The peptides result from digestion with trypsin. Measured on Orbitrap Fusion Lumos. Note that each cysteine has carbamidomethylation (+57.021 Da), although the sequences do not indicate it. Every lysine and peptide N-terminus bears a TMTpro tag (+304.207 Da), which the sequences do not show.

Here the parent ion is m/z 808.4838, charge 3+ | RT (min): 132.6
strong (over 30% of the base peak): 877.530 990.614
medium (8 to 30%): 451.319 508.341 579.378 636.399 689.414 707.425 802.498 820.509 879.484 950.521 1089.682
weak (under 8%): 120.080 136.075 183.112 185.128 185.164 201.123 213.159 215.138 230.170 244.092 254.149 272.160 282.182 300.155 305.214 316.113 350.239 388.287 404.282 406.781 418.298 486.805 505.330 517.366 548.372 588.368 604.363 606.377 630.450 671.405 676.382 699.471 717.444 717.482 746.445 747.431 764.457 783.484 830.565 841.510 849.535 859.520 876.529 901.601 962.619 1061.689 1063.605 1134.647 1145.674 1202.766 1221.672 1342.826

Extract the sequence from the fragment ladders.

For the precursor at m/z 808.4838 in charge state 3+, the neutral mass is 2422.430 Da.

y ions read from the C-terminal end; the starting point is water plus a proton (19.018):
y1 451.319: +432.301 = K(+304.21)
y2 508.341: +57.022 = G
y3 579.378: +71.037 = A
y4 636.399: +57.021 = G
y5 764.457: +128.058 = Q
y6 879.484: +115.027 = D
y7 950.521: +71.037 = A
y8 1063.605: +113.084 = L/I
y9 1134.647: +71.042 = A
y10 1221.672: +87.025 = S
Delta mass, final y ion to intact peptide (MH+): 1201.76 = an unread stretch

b ions, from the N-terminus, starting at a proton (1.007):
b2 505.330: +504.323 = a gap (could be L/I + S, or T + V, after taking off the terminal +304.21, in either order)
b3 606.377: +101.047 = T
b4 707.425: +101.048 = T
b5 820.509: +113.084 = L/I
b6 877.530: +57.021 = G
b7 990.614: +113.084 = L/I
b8 1089.682: +99.068 = V
b9 1202.766: +113.084 = L/I

That gives [504.323]TTLGLVLSALADQGAGK; these steps do not settle the rest. L = Leu or Ile.

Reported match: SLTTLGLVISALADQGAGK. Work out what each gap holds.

The gap of 504.323 is [+304.2071]-SL, calculated 504.323.
Peptide mass: 2422.429 Da (calculated).

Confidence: almost certain, 99%
Fragment annotation:
- b(6), 877.530
- b(7), 990.614
- b(8), 1089.682
- y(2), 508.341
- y(4), 636.399
- b(4), 707.425
- b(5), 820.509
- y(6), 879.484
- y(1), 451.319
- b(5)-H2O, 802.498
- b(4)-H2O, 689.414
- y(7), 950.521
- y(3), 579.378
- b(6)-H2O, 859.520
- y(5)-NH3, 747.431
- y(5), 764.457
- b(3), 606.377
- a(7), 962.619
- b(9), 1202.766
- b(2), 505.330
- y(8), 1063.605
- intact tag, 305.214
- internal TLG, 272.160
- a(8), 1061.689
- b(3)-H2O, 588.368
- y(10), 1221.672
- internal TLG-H2O, 254.149
- a(6), 849.535
- internal IS-H2O, 183.112
- internal LV, 213.159
- internal IS, 201.123
- b(11)-H2O, 1342.826
- internal AL, 185.128
- internal DQ, 244.092
- internal LV-CO, 185.164
- y(9), 1134.647
- internal LAD, 300.155
- internal LT, 215.138